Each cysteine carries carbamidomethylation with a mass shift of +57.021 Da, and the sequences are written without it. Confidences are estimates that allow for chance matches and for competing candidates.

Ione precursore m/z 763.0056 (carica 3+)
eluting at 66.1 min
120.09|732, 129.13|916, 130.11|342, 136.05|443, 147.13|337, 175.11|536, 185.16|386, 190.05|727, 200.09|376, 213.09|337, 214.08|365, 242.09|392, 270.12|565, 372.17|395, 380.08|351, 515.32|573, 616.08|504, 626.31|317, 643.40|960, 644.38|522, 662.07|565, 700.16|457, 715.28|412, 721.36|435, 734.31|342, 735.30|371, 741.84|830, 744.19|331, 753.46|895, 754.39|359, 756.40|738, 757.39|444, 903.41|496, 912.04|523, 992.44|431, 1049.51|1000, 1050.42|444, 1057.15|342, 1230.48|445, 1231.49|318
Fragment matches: y1 +R at 175.11, y4 +LVK at 515.32, y5 +Q at 643.40, y6 +L at 756.40, y7 +F at 903.41, y10++ +PDD at 616.08, y15++ at 912.04, y16++ +C at 992.44, y17++ +D at 1049.51, y17+++ at 700.16, b1 +[Acetyl]-M[Oxidation] at 190.05, b17++ at 1057.15, b10-H2O++ or y5-NH3 at 626.31, Imm-F at 120.09, y5 isotope at 644.38, y6 isotope at 757.39
Top hit: [Acetyl]-M[Oxidation]DCCGCKSPDDFLQLVKR
Conf.: 99%
Other candidates: none in contention
Calculated monoisotopic mass: 2285.9901 Da | Mass error: +2.1 ppm

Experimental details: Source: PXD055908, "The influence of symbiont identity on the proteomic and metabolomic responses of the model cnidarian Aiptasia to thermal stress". The analysed material came from Exaiptasia diaphana. Conditions of this sample: material: host tissue fraction (symbionts removed). The peptides come from proteins digested with trypsin. MS instrument: Orbitrap Fusion Lumos | fragmentation: HCD. Fragment m/z values are accurate only to about 0.5.